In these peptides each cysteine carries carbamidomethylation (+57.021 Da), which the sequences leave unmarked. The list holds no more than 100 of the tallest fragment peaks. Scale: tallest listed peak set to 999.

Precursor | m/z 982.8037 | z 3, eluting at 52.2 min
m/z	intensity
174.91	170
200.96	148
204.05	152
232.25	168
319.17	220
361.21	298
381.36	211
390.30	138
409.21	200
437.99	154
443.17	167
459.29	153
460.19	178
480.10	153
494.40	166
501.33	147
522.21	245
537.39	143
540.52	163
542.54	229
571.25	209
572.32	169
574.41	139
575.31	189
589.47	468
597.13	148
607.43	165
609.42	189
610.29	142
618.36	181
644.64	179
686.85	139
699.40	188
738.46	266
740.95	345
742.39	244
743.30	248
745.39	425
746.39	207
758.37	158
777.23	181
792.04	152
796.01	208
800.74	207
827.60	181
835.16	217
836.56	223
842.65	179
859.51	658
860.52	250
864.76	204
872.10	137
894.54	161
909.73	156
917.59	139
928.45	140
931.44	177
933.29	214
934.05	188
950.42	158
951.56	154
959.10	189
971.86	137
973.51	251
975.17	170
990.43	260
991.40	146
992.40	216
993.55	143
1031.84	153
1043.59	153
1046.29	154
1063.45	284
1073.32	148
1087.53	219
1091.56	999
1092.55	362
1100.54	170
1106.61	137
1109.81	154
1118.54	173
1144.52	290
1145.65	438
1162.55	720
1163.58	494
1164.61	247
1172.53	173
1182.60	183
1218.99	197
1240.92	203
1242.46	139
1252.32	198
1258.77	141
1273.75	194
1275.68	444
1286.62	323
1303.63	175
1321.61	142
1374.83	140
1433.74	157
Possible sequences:
  GFGFISFESAENVQSALATMNGVEVEGR (confidence 99%)
Formula: C128H196N34O44S; Precursor mass error: +0.9 ppm; Share of listed intensity explained: 40%; Backbone bonds with an ion: 17 of 27; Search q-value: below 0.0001; Precursor neutral mass: 2945.389 Da; Stretches of unproven order: G1-F4, F7-A10, V13-Q14, S15-A16, G22-V23, G27-R28
Fragment ions: {"y(2)": 232.25, "y(3)": 361.21, "y(4)": 460.19, "y(5)": 589.47, "y(7)": 745.39, "y(8)": 859.51, "y(9)": 990.43, "y(10)": 1091.56, "y(11)": 1162.55, "y(12)": 1275.68, "y(14)": 1433.74, "b(4)": 409.21, "b(5)": 522.21, "b(6)": 609.42, "b(10)": 1043.59, "b(11)": 1172.53, "b(12)": 1286.62, "b(16)(2+)": 836.56, "b(18)(2+)": 928.45, "y(9)-NH3": 973.51, "b(15)-H2O(2+)": 792.04, "b(16)-H2O(2+)": 827.60, "y(11)-H2O or a(11)": 1144.52, "y(7) M+1": 746.39, "y(8) M+1": 860.52, "y(9) M+1": 991.40, "y(10) M+1": 1092.55, "y(11) M+1": 1163.58}

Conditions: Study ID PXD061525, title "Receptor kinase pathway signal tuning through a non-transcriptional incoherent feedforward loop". The sample analysed here came from Arabidopsis thaliana. The digesting enzyme was trypsin. The spectra were recorded on Orbitrap Fusion. Fragment tolerance: 0.5 m/z.